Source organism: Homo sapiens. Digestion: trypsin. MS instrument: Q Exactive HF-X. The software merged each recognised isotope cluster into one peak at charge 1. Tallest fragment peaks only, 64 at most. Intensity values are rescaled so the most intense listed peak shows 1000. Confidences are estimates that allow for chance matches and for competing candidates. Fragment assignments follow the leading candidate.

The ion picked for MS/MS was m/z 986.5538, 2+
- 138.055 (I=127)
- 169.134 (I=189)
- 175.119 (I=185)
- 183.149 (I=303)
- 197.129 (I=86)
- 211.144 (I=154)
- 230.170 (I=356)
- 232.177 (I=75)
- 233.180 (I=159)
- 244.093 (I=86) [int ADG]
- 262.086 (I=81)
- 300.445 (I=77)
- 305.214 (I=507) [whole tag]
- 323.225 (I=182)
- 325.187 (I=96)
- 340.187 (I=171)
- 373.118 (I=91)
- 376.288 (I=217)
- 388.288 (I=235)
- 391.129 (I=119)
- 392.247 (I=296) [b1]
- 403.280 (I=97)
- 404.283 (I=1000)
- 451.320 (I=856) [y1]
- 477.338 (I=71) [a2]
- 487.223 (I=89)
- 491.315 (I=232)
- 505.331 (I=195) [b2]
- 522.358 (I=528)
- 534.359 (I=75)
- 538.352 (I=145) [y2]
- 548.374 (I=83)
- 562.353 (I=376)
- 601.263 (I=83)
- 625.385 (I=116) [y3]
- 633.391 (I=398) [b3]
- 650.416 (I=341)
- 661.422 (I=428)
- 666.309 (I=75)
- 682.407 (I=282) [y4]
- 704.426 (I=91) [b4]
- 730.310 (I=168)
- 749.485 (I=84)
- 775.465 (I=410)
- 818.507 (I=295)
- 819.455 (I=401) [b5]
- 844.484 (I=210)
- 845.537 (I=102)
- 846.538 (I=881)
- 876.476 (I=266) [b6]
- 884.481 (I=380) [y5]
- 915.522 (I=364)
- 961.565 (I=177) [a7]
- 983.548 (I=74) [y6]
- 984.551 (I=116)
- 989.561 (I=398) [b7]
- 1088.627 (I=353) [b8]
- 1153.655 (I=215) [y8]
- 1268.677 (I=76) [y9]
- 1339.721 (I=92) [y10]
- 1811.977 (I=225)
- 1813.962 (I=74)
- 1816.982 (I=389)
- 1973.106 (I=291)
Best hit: (+304.21)-SIQADGLVW(+15.99)GSSK(+304.21) (strong)
Modified residues: a TMTpro tag on the N-terminus, oxidation on W9 and a TMTpro tag on K13
Matched intensity: 36%
Cleavages seen: 12 of 12
Protein match: Elongation factor 1-beta (EEF1B2, P24534)
Position in protein: 164-176
Organism: Homo sapiens
Order taken from the database: none